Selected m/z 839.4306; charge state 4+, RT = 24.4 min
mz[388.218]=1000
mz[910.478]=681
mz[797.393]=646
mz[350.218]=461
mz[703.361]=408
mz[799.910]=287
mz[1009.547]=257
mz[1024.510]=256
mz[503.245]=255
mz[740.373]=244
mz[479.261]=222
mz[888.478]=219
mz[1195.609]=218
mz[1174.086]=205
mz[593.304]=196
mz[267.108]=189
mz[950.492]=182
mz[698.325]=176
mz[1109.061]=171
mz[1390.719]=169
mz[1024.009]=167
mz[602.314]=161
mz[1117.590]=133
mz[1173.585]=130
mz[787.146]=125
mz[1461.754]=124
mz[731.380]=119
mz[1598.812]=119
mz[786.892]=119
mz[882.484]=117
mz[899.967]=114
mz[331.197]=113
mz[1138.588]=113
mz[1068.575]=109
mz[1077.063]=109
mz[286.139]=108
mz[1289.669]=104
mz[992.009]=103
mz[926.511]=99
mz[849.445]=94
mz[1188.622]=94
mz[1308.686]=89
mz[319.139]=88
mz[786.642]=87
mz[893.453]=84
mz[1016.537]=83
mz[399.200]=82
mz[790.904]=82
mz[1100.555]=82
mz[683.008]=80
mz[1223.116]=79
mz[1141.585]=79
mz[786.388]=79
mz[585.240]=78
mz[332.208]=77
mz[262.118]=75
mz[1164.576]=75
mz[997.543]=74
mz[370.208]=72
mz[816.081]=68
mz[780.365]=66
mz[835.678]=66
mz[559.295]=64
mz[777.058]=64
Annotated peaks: 331.197: y3 | 388.218: y4 | 503.245: y5 | 602.314: y6 | 703.361: y7 | 888.478: y8 | 1016.537: y9 | 1117.590: y10 | 559.295: y10^2 | 1188.622: y11 | 1289.669: y12 | 1390.719: y13 | 1461.754: y14 | 731.380: y14^2 | 1598.812: y15 | 799.910: y15^2 | 849.445: y16^2 | 899.967: y17^2 | 950.492: y18^2 | 1024.009: y19^2 | 683.008: y19^3 | 1109.061: y21^2 | 1173.585: y22^2 | 1223.116: y23^2 | 786.388: y29^4 | 350.218: b3 | 479.261: b4 | 593.304: b5 | 740.373: b6 | 797.393: b7 | 399.200: b7^2 | 910.478: b8 | 1009.547: b9 | 1138.588: b10 | 1195.609: b11 | 1308.686: b12 | 370.208: y4-H2O | 1100.555: y10-NH3 | 790.904: y15-H2O^2 | 992.009: y19-CH4SO^2 | 1077.063: y21-CH4SO^2 | 1141.585: y22-CH4SO^2 | 1164.576: y22-H2O^2 | 332.208: b3-H2O | 780.365: b7-NH3 | 893.453: b8-NH3 | 1024.510: b19-H2O^2 | 882.484: a8 | 262.118: NF internal | 267.108: HE internal | 286.139: VEG internal | 319.139: NFG internal | 786.642: y29^4 iso1 | 786.892: y29^4 iso2 | 787.146: y29^4 iso3 | 1174.086: y22^2 iso1
Peptide matches: {"VIHENFGIVEGLM(+15.99)TTVHATTATQK(+57.02)TVDGPSK": "90%"}
Mods: oxidation on M13 and carbamidomethylation on K24
Error: +0.2 ppm
Share of listed intensity explained: 93%
From protein: Glyceraldehyde-3-phosphate dehydrogenase (Cthe_0137, A3DBP9)
Location: 162-192
Observed mass: 3353.693 Da
Stretches of unproven order: V1-I2, P29-K31

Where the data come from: Experimental condition: organism: SEM1b microbial consortium (Ruminiclostridium thermocellum, Coprothermobacter proteolyticus, Methanothermobacter thermautotrophicus and others); material: cells from culture; medium: spruce cellulose medium; time: 13 h. Proteolysis: trypsin. MS/MS on Q Exactive, fragmentation by HCD.